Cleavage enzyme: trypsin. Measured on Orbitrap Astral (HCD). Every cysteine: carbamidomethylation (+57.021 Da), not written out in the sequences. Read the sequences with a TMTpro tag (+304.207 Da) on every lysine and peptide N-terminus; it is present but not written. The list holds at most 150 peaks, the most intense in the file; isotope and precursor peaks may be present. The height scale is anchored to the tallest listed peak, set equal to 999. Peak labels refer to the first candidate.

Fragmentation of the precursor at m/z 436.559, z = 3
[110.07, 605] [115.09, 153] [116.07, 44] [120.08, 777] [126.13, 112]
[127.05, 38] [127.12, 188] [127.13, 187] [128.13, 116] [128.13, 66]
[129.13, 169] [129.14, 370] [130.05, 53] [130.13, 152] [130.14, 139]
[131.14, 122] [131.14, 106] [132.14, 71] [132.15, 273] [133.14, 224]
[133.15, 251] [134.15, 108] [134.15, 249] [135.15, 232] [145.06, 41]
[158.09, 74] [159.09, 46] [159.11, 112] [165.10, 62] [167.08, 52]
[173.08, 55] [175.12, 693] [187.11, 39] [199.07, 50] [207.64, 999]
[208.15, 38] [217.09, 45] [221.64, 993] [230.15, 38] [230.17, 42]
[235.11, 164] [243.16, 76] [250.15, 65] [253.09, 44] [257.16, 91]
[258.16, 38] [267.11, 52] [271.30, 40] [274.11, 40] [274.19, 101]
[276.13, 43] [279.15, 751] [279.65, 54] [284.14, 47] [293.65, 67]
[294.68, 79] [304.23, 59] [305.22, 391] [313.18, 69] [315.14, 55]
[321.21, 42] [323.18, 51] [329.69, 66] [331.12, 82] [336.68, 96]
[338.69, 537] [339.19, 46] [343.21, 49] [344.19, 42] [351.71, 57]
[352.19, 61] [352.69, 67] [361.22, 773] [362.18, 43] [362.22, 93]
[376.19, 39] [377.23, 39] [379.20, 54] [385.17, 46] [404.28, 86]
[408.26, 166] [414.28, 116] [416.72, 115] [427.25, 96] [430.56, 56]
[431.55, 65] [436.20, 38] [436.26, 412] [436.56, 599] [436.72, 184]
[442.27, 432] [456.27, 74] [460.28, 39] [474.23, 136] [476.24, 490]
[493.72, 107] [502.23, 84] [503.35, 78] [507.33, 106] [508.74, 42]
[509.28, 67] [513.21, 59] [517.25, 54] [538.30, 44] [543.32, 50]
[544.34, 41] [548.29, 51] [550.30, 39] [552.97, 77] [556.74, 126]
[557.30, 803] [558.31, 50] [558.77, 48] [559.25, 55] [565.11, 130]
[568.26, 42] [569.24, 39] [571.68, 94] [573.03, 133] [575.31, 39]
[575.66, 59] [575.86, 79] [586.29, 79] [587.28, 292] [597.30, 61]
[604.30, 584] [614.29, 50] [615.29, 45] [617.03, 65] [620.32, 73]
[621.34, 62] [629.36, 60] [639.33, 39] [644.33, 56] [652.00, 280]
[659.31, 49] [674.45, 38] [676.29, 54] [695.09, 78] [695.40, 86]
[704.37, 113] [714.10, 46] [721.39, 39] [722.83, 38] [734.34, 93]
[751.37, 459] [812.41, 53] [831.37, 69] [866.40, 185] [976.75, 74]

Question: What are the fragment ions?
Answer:
y1: 175.12
y2: 274.19
y3: 361.22
y4: 476.24
y5: 604.30
y6: 751.37
y6 2+: 376.19
y7: 866.40
b1: 442.27
b1 2+: 221.64
b2: 557.30
b2 2+: 279.15
b3: 704.37
b3 2+: 352.69
b4 2+: 416.72
b5 2+: 474.23
y1-NH3: 158.09
y2-NH3: 257.16
y3-H2O: 343.21
y3-NH3: 344.19
y5-H2O: 586.29
y5-NH3: 587.28
y5-H2O 2+: 293.65
y6-NH3: 734.34
b6-H2O 2+: 508.74
b7-NH3 2+: 558.77
a1: 414.28
p-H2O 3+: 430.56
p 3+: 436.56
int(SV): 187.11
int(FQ): 276.13
int(QDS): 331.12
H immonium: 110.07
F immonium: 120.08
tag ion: 305.22
reporter: 126.13
reporter: 127.12
reporter: 127.13
reporter: 128.13
reporter: 128.13
reporter: 129.13
reporter: 129.14
reporter: 130.13
reporter: 130.14
reporter: 131.14
reporter: 131.14
reporter: 132.14
reporter: 132.15
reporter: 133.14
reporter: 133.15
reporter: 134.15
reporter: 134.15
reporter: 135.15
y2-NH3 isotope: 258.16
b2 2+ isotope: 279.65
y3 isotope: 362.22
b2 isotope: 558.31

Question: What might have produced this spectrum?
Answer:
- HDFQDSVR: secure

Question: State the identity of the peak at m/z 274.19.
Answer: Assignment for m/z 274.19: y2, i.e. the last 2 residues (VR), charge 1+.

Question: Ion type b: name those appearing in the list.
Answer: b1, b2, b3, b4 and b5.

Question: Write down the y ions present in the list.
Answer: y1, y2, y3, y4, y5, y6 and y7.

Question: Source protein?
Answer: Integrin alpha-1 (ITGA1, P56199), residues 767 to 774.